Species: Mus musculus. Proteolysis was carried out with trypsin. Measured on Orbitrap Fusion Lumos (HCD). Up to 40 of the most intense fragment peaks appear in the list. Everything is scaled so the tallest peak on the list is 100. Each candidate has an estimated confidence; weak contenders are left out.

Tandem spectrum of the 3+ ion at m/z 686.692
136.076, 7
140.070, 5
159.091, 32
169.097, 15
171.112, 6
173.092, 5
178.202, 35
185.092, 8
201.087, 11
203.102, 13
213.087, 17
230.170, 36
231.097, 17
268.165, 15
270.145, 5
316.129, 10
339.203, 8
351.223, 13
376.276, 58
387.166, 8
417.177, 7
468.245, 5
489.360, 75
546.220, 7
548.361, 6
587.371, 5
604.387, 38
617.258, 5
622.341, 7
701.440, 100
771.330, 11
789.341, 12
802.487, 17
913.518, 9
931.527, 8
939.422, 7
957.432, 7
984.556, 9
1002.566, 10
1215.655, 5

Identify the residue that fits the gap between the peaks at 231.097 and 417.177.
For a gap of 186.080, the match is tryptophan (W), with residue mass 186.079.

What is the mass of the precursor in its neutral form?
The expression (m/z − 1.00728) × 3 evaluates to 2057.054 Da.

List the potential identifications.
TEWEAATPAVAETPDIK[+229.1629], 99%

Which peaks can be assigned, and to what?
[(159.09, "W immonium"), (169.10, "internal PA"), (171.11, "internal AV"), (173.09, "internal AT"), (201.09, "internal EA"), (203.10, "a2"), (213.09, "b2-H2O"), (230.17, "cleaved tag"), (231.10, "b2"), (268.17, "internal PAV"), (270.15, "internal ATP"), (316.13, "internal EW"), (339.20, "internal PAVA"), (351.22, "y4++"), (376.28, "y1"), (387.17, "internal WEA"), (417.18, "b3"), (468.25, "internal PAVAE"), (489.36, "y2"), (546.22, "b4"), (604.39, "y3"), (617.26, "b5"), (701.44, "y4"), (771.33, "b7-H2O"), (789.34, "b7"), (802.49, "y5"), (913.52, "y6-H2O"), (931.53, "y6"), (939.42, "b9-H2O"), (957.43, "b9"), (984.56, "y7-H2O"), (1002.57, "y7")]

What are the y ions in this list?
y1, y2, y3, y4, y5, y6 and y7.

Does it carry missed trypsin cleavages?
None.